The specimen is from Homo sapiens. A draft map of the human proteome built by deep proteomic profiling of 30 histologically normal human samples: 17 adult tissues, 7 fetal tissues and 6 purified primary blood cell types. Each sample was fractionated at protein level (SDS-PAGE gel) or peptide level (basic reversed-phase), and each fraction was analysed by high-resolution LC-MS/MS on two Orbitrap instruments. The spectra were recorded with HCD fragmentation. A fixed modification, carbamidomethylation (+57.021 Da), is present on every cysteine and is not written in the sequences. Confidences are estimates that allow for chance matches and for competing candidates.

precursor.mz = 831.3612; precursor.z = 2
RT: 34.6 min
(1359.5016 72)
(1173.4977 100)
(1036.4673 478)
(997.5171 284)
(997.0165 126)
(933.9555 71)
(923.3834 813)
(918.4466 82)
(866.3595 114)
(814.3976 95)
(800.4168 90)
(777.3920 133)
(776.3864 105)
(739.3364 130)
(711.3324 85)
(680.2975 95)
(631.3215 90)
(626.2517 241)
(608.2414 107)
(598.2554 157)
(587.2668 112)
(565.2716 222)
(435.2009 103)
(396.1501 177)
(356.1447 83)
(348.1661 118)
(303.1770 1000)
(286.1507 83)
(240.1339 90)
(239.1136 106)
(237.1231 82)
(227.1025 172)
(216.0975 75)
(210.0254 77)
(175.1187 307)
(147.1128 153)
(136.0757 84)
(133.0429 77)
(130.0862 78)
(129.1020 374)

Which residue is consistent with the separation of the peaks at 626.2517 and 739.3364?
Gap of 113.0847 observed, consistent with residue mass 113.0841 for leucine or isoleucine (L/I).

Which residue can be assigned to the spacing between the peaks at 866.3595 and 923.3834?
A gap of 57.0239 fits glycine (G), residue mass 57.0215.

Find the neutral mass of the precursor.
It is 1660.708 Da, since (m/z − 1.00728) × 2 gives that value.

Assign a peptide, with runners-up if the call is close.
TNGDTHLGGEDFDQR
Assignment confidence: 0.99

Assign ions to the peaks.
175.1187	y1
216.0975	b2
239.1136	internal TH
286.1507	y2-NH3
303.1770	y2
565.2716	y4
587.2668	y10(2+)
598.2554	a6
608.2414	b6-H2O
626.2517	b6
680.2975	y5
739.3364	b7
866.3595	y7
923.3834	y8
1036.4673	y9

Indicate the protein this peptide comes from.
Endoplasmic reticulum chaperone BiP (HSPA5, P11021), residues 247 to 261.

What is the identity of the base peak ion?
Assignment for m/z 303.1770: y2, i.e. the last 2 residues (QR), charge 1+.

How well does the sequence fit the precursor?
From the calculated m/z, 831.3611, an error of +0.1 ppm follows.

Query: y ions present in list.
y1, y2, y4, y5, y7, y8, y9 and y10.